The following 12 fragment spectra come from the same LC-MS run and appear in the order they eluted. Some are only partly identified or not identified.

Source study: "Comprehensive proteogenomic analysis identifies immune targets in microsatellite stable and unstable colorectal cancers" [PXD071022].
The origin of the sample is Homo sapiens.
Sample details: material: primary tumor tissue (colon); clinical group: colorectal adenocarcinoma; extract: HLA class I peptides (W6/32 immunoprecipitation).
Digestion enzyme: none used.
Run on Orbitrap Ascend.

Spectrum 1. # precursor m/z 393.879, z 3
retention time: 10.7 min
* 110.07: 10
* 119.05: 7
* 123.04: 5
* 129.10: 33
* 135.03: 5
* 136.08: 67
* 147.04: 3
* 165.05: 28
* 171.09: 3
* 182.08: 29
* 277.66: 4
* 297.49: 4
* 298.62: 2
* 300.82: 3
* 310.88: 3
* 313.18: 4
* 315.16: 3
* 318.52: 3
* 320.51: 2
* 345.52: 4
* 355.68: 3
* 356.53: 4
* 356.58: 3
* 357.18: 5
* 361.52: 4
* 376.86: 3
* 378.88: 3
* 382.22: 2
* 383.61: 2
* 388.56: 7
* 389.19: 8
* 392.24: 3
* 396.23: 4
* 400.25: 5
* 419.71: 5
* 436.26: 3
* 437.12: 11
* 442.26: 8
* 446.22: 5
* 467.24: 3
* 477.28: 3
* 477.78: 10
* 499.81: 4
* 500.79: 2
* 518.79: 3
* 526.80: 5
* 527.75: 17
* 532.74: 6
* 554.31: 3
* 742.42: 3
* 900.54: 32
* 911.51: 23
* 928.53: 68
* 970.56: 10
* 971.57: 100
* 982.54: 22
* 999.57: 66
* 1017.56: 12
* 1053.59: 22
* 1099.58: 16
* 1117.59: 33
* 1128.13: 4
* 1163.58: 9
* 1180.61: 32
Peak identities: no assignments
What it could be: unassigned
Precursor neutral mass: 1178.615 Da

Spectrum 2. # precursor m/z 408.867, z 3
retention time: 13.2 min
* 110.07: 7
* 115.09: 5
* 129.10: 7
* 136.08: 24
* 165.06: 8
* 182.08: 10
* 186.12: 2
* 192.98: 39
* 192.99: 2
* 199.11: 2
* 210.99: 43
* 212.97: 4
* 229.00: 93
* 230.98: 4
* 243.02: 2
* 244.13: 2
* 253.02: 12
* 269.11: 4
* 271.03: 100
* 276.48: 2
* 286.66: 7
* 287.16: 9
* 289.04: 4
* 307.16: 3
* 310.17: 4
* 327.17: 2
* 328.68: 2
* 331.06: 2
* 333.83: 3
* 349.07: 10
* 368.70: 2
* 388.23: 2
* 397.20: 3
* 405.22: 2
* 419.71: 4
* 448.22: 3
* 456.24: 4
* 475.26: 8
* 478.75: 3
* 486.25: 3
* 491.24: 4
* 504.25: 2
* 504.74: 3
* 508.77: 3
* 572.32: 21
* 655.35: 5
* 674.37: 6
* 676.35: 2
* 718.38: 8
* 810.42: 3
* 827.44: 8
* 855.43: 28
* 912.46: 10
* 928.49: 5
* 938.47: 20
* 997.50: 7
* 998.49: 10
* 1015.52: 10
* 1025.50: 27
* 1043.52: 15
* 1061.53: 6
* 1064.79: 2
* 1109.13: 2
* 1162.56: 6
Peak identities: y1 = 182.08, y2 = 269.11, b5 = 718.38, b6 = 855.43, b7++ = 478.75, b8 = 1043.52, b6-NH3++ = 419.71, b7-H2O = 938.47, b8-H2O = 1025.50, a6 = 827.44, a8 = 1015.52, H immonium = 110.07, Y immonium = 136.08
What it could be:
1) NRYQRHTSY: 0.75
Precursor neutral mass: 1223.579 Da

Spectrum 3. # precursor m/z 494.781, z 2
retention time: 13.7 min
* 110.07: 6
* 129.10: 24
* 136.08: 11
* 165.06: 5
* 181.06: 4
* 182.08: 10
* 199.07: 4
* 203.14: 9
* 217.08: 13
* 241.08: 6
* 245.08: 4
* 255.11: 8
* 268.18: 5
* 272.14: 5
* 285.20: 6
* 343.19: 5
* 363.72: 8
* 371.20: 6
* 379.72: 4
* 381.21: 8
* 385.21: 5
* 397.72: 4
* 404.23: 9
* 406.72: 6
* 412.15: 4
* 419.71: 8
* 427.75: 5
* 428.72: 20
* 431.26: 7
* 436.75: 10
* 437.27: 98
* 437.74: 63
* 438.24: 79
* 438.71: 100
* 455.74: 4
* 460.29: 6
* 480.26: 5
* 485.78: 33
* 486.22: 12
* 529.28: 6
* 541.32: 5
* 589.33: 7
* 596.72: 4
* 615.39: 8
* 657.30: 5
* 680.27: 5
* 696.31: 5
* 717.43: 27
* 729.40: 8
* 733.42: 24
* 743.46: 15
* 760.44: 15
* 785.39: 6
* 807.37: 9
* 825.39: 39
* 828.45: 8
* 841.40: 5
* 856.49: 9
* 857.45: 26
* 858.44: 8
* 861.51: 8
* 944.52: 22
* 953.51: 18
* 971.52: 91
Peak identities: y2 = 203.14, y4 = 460.29, y5 = 589.33, y6 = 717.43, y7++ = 437.27, b2 = 272.14, b4 = 529.28, b5++ = 343.19, b7 = 857.45, b2-NH3 = 255.11, b6-NH3++ = 385.21, prec-H2O++ = 485.78
What it could be:
1) DRKERTAL: 0.99
Elemental formula: C40H73N15O14; Explained intensity: 23%; Precursor neutral mass: 987.547 Da; Order not shown by the fragments: none

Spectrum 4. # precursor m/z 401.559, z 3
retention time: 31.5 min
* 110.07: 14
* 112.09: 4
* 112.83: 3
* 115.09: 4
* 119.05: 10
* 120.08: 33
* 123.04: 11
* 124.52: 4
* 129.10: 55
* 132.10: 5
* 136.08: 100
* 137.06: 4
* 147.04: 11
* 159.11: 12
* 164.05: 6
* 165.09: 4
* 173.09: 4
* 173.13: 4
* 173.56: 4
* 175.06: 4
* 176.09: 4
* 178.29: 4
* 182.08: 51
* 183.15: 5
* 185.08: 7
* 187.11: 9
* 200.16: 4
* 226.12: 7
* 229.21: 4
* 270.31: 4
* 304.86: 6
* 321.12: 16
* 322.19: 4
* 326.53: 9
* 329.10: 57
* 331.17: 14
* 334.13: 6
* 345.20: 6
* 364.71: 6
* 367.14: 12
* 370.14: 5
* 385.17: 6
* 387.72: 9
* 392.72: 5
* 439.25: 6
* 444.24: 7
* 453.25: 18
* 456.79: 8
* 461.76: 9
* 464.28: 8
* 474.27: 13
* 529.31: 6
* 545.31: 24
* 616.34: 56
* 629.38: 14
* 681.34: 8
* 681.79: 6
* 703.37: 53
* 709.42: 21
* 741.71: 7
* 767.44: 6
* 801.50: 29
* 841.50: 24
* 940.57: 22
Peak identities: no assignments
What it could be: no reliable match
Precursor neutral mass: 1201.655 Da

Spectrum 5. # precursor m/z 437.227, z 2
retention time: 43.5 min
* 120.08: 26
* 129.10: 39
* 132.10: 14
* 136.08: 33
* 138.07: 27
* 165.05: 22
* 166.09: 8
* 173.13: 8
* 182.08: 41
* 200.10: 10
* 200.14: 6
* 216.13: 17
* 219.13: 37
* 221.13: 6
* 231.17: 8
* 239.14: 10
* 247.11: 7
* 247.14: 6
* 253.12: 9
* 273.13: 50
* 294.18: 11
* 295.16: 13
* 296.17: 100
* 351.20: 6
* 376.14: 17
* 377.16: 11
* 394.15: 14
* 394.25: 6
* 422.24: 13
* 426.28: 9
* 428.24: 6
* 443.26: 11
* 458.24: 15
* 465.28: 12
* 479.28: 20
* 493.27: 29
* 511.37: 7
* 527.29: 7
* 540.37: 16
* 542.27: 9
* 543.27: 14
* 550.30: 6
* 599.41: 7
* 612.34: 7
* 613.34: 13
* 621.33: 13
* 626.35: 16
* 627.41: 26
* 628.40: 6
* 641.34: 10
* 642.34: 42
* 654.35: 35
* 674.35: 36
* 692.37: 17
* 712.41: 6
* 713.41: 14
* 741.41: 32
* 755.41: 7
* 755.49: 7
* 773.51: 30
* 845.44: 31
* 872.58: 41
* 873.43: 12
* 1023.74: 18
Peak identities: y1 = 182.08, y2 = 253.12, y7 = 674.35, b2 = 200.10, b5 = 493.27, b6 = 550.30, b7 = 621.33, b8 = 692.37, a5 = 465.28, Y immonium = 136.08
What it could be:
1) AQPPVGAAY: 0.90
Elemental formula: C40H60N10O12; Explained intensity: 18%; Species: Homo sapiens; Precursor neutral mass: 872.439 Da; Order not shown by the fragments: A1-Q2, P3-V5

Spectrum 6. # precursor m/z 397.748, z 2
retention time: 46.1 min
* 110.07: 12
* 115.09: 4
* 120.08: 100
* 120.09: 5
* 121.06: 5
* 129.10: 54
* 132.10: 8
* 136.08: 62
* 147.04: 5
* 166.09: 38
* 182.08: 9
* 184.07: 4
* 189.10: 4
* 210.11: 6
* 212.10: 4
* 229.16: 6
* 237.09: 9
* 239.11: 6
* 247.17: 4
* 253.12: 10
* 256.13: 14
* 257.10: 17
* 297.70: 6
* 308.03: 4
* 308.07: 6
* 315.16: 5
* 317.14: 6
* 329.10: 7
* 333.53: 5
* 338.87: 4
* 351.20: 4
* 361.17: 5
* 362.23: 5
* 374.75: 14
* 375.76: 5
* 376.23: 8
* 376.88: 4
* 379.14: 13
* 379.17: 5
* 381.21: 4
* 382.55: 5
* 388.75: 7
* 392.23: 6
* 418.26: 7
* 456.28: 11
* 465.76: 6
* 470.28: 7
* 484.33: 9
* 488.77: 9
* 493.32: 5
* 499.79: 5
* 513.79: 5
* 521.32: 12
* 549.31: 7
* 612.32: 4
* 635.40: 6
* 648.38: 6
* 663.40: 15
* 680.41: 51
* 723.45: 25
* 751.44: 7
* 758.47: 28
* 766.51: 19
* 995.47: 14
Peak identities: no assignments
What it could be: not identified
Precursor neutral mass: 793.481 Da

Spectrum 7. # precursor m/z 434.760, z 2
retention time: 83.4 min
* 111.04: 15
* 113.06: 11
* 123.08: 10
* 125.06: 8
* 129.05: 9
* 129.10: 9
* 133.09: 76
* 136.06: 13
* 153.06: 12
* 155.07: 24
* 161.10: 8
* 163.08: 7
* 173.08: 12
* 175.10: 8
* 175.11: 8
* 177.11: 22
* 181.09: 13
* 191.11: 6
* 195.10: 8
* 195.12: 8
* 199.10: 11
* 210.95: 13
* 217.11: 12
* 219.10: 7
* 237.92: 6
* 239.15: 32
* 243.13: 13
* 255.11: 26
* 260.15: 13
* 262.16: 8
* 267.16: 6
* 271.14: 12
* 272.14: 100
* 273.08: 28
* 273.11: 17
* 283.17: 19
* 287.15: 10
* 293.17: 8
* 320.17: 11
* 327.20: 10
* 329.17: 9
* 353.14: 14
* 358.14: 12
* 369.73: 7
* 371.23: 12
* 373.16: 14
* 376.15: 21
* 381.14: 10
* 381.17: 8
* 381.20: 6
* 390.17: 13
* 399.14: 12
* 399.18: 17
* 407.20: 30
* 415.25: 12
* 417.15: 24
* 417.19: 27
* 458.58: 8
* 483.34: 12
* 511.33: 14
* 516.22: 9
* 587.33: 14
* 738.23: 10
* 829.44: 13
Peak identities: no assignments
What it could be: no peptide assigned
Precursor neutral mass: 867.505 Da

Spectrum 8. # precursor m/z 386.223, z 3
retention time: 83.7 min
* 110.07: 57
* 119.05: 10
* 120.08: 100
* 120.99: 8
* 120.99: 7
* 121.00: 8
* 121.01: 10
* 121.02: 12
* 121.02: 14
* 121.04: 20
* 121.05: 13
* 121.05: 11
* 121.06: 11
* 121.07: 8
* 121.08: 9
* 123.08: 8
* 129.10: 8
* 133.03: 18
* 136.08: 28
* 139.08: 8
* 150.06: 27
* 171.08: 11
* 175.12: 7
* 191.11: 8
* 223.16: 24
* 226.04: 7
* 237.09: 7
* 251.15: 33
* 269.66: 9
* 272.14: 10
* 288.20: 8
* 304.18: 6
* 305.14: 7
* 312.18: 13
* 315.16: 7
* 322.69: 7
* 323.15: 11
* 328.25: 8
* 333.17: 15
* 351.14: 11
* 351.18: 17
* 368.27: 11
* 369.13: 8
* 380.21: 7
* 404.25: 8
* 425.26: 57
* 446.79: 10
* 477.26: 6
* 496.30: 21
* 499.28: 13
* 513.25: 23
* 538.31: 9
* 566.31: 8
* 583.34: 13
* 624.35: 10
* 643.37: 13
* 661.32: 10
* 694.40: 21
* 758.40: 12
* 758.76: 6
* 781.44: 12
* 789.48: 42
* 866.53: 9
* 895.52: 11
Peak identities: y1 = 150.06, y2 = 237.09, b2 = 304.18, b4 = 566.31, b5 = 694.40, b6++ = 404.25, b6-H2O = 789.48, a4 = 538.31, F immonium = 120.08, Y immonium = 136.08
What it could be:
1) FRYVKLISM: 0.98
Elemental formula: C55H89N13O12S; Explained intensity: 27%; Species: Homo sapiens; Precursor neutral mass: 1155.647 Da; Order not shown by the fragments: F1-R2, Y3-V4
Another precursor seems to contribute: HLFDFAHRL, 3+, precursor 385.87. Ions: b2 = 251.15, y2 = 288.20, y3 = 425.26, y4 = 496.30, b4 = 513.25, y5 = 643.37, y6 = 758.40

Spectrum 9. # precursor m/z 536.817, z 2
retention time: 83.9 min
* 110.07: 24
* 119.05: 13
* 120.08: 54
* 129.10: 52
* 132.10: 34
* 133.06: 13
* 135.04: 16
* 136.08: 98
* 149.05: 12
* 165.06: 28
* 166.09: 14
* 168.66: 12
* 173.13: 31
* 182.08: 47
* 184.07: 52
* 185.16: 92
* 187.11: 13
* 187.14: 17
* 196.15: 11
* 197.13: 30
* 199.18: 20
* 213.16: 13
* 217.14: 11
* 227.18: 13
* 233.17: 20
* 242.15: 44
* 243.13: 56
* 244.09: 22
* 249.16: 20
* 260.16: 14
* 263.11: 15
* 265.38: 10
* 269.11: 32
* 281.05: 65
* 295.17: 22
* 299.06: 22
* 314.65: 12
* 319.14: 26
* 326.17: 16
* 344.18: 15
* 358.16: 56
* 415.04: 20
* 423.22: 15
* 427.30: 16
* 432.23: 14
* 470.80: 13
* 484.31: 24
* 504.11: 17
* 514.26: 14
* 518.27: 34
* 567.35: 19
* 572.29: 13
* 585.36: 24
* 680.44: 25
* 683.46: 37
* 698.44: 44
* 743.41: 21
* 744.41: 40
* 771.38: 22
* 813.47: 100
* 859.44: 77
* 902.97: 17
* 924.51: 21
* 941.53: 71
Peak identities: y1 = 132.10, y2 = 260.16, b4 = 484.31, b5 = 585.36, b6 = 698.44, b7 = 813.47, b8 = 941.53, y2-H2O = 242.15, y2-NH3 = 243.13, y3-NH3 = 358.16, y5-NH3 = 572.29, b5-H2O = 567.35, b6-H2O = 680.44, b8-NH3 = 924.51, LET-H2O internal = 326.17, LET internal = 344.18
What it could be:
1) KLLETIDQL: 0.95
Elemental formula: C48H85N11O16; Explained intensity: 31%; Precursor neutral mass: 1071.619 Da; Order not shown by the fragments: K1-E4

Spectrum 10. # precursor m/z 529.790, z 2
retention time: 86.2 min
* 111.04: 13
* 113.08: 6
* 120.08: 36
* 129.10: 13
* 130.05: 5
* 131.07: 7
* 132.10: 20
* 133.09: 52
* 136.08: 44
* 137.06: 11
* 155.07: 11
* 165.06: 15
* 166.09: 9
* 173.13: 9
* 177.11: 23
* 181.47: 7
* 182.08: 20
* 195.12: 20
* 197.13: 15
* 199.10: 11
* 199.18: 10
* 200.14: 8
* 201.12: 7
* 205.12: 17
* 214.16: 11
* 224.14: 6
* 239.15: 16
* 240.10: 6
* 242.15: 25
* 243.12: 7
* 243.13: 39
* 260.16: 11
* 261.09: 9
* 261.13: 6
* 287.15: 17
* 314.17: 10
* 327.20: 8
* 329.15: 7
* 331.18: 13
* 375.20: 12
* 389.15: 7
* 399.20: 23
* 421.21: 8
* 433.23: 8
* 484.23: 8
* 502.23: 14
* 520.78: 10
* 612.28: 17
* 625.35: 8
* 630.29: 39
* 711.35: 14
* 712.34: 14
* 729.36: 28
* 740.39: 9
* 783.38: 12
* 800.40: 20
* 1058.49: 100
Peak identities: no assignments
What it could be: not identified
Precursor neutral mass: 1057.565 Da

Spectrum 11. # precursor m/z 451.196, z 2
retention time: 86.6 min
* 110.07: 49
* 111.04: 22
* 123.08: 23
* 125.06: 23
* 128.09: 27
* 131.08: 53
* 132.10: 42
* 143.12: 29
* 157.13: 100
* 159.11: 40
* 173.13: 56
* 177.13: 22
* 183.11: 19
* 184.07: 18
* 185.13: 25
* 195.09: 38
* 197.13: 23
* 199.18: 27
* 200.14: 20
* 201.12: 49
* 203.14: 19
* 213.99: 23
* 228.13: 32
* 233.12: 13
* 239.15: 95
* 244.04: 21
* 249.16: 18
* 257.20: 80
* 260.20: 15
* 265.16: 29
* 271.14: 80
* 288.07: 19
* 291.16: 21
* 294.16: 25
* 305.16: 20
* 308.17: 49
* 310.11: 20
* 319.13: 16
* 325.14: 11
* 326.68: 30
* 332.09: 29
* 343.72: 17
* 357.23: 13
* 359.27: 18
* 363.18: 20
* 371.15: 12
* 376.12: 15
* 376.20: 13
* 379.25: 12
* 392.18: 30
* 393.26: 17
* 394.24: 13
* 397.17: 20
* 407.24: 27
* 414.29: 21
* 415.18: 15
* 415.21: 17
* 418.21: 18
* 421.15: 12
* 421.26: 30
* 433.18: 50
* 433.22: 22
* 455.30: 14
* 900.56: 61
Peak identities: no assignments
What it could be: unassigned
Precursor neutral mass: 900.377 Da

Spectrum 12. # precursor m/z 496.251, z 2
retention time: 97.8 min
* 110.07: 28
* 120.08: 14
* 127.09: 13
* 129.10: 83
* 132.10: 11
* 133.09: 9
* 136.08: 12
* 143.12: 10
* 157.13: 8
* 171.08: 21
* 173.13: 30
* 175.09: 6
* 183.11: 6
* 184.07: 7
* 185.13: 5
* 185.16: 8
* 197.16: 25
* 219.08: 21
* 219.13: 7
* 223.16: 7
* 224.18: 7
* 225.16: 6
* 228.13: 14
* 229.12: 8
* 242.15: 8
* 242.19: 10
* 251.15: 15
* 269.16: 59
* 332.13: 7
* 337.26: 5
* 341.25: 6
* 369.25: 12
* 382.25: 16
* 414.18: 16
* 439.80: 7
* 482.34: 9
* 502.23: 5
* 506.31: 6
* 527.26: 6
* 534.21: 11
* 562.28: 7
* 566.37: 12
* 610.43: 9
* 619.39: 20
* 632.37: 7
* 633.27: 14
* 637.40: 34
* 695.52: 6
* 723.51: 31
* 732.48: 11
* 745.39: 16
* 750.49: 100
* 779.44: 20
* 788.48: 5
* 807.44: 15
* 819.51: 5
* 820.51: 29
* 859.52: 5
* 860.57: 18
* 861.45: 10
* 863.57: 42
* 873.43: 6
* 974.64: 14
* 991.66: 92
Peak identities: b5 = 534.21, b6 = 633.27, y2-H2O = 228.13, y2-NH3 = 229.12, a2 = 175.09
What it could be:
1) AMAEMVLQV: 0.45
Precursor neutral mass: 990.487 Da
Another precursor seems to contribute: KLLAAILHL, 2+, precursor 496.34. Ions: y1 = 132.10, b2 = 242.19, y2 = 269.16, y3 = 382.25, y5 = 566.37, b6 = 610.43, y6 = 637.40, b7 = 723.51, y7 = 750.49, b8 = 860.57, y8 = 863.57